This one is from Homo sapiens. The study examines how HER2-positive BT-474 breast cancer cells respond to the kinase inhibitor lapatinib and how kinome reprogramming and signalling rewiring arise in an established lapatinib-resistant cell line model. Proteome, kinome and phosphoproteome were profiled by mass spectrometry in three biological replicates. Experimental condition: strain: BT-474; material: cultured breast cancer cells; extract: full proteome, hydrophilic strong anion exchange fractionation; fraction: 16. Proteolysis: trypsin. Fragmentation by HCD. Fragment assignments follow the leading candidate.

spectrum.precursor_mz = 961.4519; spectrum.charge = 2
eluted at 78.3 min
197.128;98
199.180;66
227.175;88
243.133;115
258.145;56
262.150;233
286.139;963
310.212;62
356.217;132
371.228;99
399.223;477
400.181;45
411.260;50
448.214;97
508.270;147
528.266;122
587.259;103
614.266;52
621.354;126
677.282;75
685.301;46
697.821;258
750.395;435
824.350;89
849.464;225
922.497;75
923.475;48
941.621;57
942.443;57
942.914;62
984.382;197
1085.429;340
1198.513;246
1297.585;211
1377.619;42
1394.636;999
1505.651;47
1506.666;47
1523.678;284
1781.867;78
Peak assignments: y2 262.150 | y4 448.214 | y6 677.282 | y7 824.350 | y8 984.382 | y9 1085.429 | y10 1198.513 | y11 1297.585 | y12 1394.636 | y12(2+) 697.821 | y13 1523.678 | b2 286.139 | b3 399.223 | b4 528.266 | y12-NH3 1377.619 | a2 258.145 | a3 371.228 | int. PV 197.128 | int. LI-CO 199.180 | int. LI 227.175 | int. IE 243.133 | int. PVL 310.212 | int. LIE 356.217 | int. PVLT 411.260
ID: [+43.0058]-ELIEPVLTC[+57.0215]FNDADSR
Confidence: 99%
Mods: carbamylation on the N-terminus and carbamidomethylation on C9 | Formula: C81H128N22O30S | Explained intensity: 77% | Bond coverage: 11 of 15 | Protein's organism: Homo sapiens | Order not shown by the fragments: E1-L2, N11-D12, A13-D14, S15-R16